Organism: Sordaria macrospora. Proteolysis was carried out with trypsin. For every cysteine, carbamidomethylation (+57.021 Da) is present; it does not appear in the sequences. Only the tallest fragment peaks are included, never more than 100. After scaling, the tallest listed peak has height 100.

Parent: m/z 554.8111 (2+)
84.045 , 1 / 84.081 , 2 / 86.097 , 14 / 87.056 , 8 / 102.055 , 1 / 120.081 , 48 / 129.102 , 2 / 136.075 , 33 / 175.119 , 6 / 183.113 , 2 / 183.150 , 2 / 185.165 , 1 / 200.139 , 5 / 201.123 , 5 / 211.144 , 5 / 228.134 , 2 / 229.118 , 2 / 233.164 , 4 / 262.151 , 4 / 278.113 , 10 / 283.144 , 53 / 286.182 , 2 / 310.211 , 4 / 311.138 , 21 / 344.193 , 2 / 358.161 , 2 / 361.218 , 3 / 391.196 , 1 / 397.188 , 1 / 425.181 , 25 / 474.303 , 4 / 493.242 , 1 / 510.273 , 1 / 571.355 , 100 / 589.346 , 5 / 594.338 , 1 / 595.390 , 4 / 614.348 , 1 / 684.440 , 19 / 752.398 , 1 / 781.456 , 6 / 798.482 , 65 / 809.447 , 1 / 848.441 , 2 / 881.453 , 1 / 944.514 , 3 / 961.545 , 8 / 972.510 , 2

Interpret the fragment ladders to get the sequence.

The uncharged mass of the precursor at m/z 554.8111 (2+) is 1107.608 Da.

y series, read from the C-terminus, beginning at water plus a proton (19.018):
y1 175.119: +156.101 = R
y2 262.151: +87.032 = S
y3 361.218: +99.067 = V
y4 474.303: +113.085 = L/I
y5 571.355: +97.052 = P
y6 684.440: +113.085 = L/I
y7 798.482: +114.042 = N
y8 961.545: +163.063 = Y
Remaining mass between the last y ion and MH+: 147.07 = F

Stepping through the b ions from the N-terminus, beginning from a proton (1.007):
b2 311.138: +310.131 = a gap consistent with F + Y
b3 425.181: +114.043 = N

The peptide that matches is FYNLPLVSR, with a calculated mass of 1107.608 Da. The masses do not tell L from I, so that choice is not read from the ladders.

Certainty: 99%
Fragment ions:
y1: 175.119
y2: 262.151
y3: 361.218
y4: 474.303
y5: 571.355
y5 2+: 286.182
y6: 684.440
y7: 798.482
y8: 961.545
b2: 311.138
b3: 425.181
y3-NH3: 344.193
y7-NH3: 781.456
y8-NH3: 944.514
a2: 283.144
a3: 397.188
int. LP-CO: 183.150
int. NL-CO: 200.139
int. LP: 211.144
int. NL: 228.134
int. YN: 278.113
int. PLV: 310.211
int. YNL: 391.196
imm L/I: 86.097
imm N: 87.056
imm F: 120.081
imm Y: 136.075